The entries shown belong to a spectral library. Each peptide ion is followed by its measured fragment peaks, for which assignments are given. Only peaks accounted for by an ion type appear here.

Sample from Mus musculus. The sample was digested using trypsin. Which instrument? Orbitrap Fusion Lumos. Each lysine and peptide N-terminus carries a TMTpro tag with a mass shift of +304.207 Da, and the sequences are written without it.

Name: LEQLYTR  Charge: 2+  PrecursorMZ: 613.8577
112.087/67 (R-NH3 immonium)
136.075/367 (Y immonium)
157.108/46 (y1-H2O)
158.092/175 (y1-NH3)
175.119/999 (y1)
259.140/173 (y2-NH3)
276.166/88 (y2)
305.214/613 (intact tag)
371.193/50 (int. EQL)
390.303/364 (a1)
418.298/847 (b1)
422.203/116 (y3-NH3)
439.229/57 (y3)
519.344/36 (a2)
547.340/289 (b2)
552.313/57 (y4)
675.398/550 (b3)
680.370/440 (y5)
760.486/109 (a4)
788.481/460 (b4)
809.413/119 (y6)
951.546/187 (b5)
Estimated probability: 99%

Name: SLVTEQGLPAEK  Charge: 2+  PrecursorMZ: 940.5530
305.214/180 (intact tag)
364.252/41 (a1)
392.246/350 (b1)
451.319/366 (y1)
477.336/86 (a2)
487.318/60 (b2-H2O)
505.330/382 (b2)
576.404/86 (a3)
580.363/140 (y2)
604.398/418 (b3)
705.447/156 (b4)
748.452/999 (y4)
816.475/46 (b5-H2O)
834.487/200 (b5)
861.534/46 (y5)
918.559/82 (y6)
962.547/195 (b6)
1019.567/291 (b7)
1104.655/98 (a8)
1132.653/180 (b8)
Estimated probability: 99%

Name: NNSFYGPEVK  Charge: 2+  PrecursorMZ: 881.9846
136.076/138 (Y immonium)
305.214/619 (intact tag)
419.257/372 (b1)
451.320/999 (y1)
533.302/203 (b2)
550.390/366 (y2)
592.339/109 (a3)
620.333/451 (b3)
739.406/378 (a4)
767.402/575 (b4)
776.485/504 (y4)
833.505/670 (y5)
902.468/154 (a5)
913.442/123 (b5-NH3)
930.464/213 (b5)
987.487/263 (b6)
996.566/285 (y6)
Estimated probability: 99%

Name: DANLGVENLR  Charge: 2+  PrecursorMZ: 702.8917
112.087/17 (R-NH3 immonium)
158.092/52 (y1-NH3)
175.118/287 (y1)
200.139/41 (int. NL-CO)
226.081/17 (int. EN-H2O)
228.134/23 (int. NL)
244.092/38 (int. EN)
271.176/55 (y2-NH3)
288.202/60 (y2)
305.213/45 (intact tag)
385.218/97 (y3-NH3)
402.245/270 (y3)
420.240/247 (b1)
463.283/13 (a2)
491.277/39 (b2)
531.287/44 (y4)
577.325/21 (a3)
605.320/194 (b3)
630.355/31 (y5)
670.349/16 (y6-NH3)
687.376/118 (y6)
690.408/43 (a4)
693.884/47 (precursor-H2O 2+)
718.403/124 (b4)
758.398/21 (b5-NH3)
775.425/352 (b5)
783.432/14 (y7-NH3)
800.461/101 (y7)
846.497/59 (a6)
857.458/16 (b6-NH3)
874.493/167 (b6)
897.475/51 (y8-NH3)
914.502/75 (y8)
967.533/17 (y9-H2O)
968.516/39 (y9-NH3)
985.538/999 (y9)
1003.534/117 (b7)
1117.577/84 (b8)
Estimated probability: 99%

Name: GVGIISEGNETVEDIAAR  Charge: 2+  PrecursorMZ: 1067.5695
158.092/36 (y1-NH3)
175.118/270 (y1)
201.122/21 (int. IS)
229.128/55 (y2-NH3)
246.155/42 (y2)
300.165/46 (y3-NH3)
305.213/112 (intact tag)
317.192/113 (y3)
334.240/31 (a1)
344.144/20 (int. VED)
362.235/433 (b1)
413.249/18 (y4-NH3)
430.276/999 (y4)
433.308/201 (a2)
445.190/17 (int. TVED)
461.303/351 (b2)
518.324/422 (b3)
528.275/37 (y5-NH3)
545.303/228 (y5)
603.413/233 (a4)
631.408/614 (b4)
674.343/62 (y6)
716.496/47 (a5)
744.491/390 (b5)
773.412/66 (y7)
813.511/30 (b6-H2O)
831.523/153 (b6)
874.459/178 (y8)
932.570/22 (a7)
942.554/44 (b7-H2O)
960.564/125 (b7)
1003.500/51 (y9)
1017.587/39 (b8)
1100.519/37 (y10-NH3)
1117.542/36 (y10)
1131.627/47 (b9)
1174.565/253 (y11)
1260.671/82 (b10)
1303.607/61 (y12)
1361.719/26 (b11)
1390.641/265 (y13)
1460.777/19 (b12)
1503.723/140 (y14)
1616.803/23 (y15)
1673.830/92 (y16)
1704.854/50 (b14)
Estimated probability: 99%